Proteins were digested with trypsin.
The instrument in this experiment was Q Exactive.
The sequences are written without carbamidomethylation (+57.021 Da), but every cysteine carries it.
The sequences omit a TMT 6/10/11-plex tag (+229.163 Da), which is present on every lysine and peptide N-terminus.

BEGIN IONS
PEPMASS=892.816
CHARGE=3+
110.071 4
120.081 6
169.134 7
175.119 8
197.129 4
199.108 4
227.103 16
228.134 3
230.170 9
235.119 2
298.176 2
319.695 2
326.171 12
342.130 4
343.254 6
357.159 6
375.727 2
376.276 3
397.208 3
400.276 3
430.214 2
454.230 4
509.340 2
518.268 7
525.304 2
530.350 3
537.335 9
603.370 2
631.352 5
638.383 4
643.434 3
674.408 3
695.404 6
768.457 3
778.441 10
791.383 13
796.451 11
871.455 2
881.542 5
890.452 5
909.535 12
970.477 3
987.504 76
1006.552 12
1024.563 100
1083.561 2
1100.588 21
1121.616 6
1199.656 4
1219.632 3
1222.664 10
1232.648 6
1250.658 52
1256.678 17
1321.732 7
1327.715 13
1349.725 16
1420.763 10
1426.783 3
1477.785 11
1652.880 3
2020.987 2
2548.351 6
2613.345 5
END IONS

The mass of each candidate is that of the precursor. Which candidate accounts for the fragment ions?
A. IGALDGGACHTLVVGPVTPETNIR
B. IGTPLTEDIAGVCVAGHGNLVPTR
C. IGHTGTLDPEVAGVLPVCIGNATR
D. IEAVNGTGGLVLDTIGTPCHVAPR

Answer: C
How many b and y ions does each candidate match? 4 for A, 3 for B, 26 for C and 2 for D.

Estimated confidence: 99%
Matched peaks:
y1 +R: 175.119
y5: 518.268
y6 +I: 631.352
y7 +C: 791.383
y8 +V: 890.452
y9 +P: 987.504
y10 +L: 1100.588
y11 +V: 1199.656
y12 +G: 1256.678
y13 +A: 1327.715
y14 +V: 1426.783
y16 +PE: 1652.880
b1 +I: 343.254
b2 +G: 400.276
b3 +H: 537.335
b4 +T: 638.383
b4^2: 319.695
b5 +G: 695.404
b6 +T: 796.451
b7 +L: 909.535
b8 +D: 1024.563
b9 +P: 1121.616
b10 +E: 1250.658
b11 +V: 1349.725
b12 +A: 1420.763
b13 +G: 1477.785
y9-NH3: 970.477
y10-NH3: 1083.561
b6-H2O: 778.441
b8-H2O: 1006.552
b10-H2O: 1232.648
a3: 509.340
a6: 768.457
a7: 881.542
a10: 1222.664
a11: 1321.732
internal PV-CO: 169.134
internal PV: 197.129
internal PE-CO: 199.108
internal PE: 227.103
internal VAG: 228.134
internal LDP: 326.171
internal DPE: 342.130
internal PVC: 357.159
internal PEVA: 397.208
internal VCIG: 430.214
internal PEVAG: 454.230
immonium H: 110.071
whole tag: 230.170